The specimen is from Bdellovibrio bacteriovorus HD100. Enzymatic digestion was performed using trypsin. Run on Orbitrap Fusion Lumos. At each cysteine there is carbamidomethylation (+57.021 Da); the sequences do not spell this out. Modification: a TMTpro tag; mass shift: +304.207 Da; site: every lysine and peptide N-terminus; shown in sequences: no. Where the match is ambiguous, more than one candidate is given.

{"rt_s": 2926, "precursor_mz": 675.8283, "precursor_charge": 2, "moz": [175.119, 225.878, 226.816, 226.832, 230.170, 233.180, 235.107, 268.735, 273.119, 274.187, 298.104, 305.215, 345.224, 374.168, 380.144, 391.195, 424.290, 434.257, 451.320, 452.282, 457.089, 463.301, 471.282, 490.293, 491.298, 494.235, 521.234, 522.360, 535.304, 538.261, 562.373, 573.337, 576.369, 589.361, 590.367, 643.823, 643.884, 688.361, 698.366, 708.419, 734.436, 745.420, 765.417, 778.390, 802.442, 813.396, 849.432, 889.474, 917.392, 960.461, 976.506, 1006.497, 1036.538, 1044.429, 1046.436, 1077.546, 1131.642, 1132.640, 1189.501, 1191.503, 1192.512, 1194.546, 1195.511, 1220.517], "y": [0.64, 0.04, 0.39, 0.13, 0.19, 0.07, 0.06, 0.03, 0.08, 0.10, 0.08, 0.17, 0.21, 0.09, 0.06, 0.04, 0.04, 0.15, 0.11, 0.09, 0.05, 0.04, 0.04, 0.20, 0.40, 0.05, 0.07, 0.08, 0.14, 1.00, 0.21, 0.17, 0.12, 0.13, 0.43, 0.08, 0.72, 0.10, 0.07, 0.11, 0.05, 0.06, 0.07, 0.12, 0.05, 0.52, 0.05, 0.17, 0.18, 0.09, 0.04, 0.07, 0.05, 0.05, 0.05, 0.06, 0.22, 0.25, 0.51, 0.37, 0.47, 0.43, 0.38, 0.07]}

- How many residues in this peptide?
  8 residues long.

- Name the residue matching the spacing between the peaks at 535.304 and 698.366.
  A residue mass of 163.063, that of tyrosine (Y), matches the observed gap of 163.062.

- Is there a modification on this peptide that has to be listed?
  No, none.

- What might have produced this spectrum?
  ETYDFTDR - 0.99

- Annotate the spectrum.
  y1 = 175.119, y3 = 391.195, y4 = 538.261, y7 = 917.392, b1 = 434.257, b2 = 535.304, b3 = 698.366, b4 = 813.396, b5 = 960.461, y2-NH3 = 273.119, y3-NH3 = 374.168, y4-NH3 = 521.234, internal TYD = 380.144, whole tag = 305.215

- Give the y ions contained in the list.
  y1, y3, y4 and y7.